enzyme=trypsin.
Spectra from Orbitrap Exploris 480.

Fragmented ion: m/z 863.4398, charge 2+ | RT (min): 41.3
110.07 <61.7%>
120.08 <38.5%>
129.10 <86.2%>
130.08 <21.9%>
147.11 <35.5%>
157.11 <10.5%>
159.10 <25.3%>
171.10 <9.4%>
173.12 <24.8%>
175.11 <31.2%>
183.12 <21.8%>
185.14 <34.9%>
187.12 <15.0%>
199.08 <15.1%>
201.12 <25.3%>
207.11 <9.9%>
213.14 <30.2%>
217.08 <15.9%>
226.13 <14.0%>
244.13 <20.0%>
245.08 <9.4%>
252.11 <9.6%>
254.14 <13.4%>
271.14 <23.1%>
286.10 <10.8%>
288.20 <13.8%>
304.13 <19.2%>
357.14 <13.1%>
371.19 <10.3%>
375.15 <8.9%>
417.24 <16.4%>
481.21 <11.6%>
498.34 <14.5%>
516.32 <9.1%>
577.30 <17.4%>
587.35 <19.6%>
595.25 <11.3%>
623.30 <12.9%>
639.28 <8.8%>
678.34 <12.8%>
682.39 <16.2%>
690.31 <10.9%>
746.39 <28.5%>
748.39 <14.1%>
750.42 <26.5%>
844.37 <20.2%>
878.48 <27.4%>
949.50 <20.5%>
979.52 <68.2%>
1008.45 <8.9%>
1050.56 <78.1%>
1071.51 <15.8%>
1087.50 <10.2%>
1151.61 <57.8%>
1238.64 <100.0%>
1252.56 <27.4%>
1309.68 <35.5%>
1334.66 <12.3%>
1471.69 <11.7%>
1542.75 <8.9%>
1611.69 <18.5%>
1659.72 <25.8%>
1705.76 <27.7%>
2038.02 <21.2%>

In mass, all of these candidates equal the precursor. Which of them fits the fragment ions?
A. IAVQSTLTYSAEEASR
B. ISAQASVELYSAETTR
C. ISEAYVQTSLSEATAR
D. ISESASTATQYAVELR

It's D: ISESASTATQYAVELR. Ion matches (b and y): 0 for A, 2 for B, 1 for C and 11 for D.

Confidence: confident, 99%
Peaks accounted for: 1238.64: y11 | 1050.56: y9 | 979.52: y8 | 1151.61: y10 | 1309.68: y12 | 878.48: y7 | 750.42: y6 | 587.35: y5 | 417.24: y3 | 288.20: y2 | 516.32: y4 | 375.15: internal SESA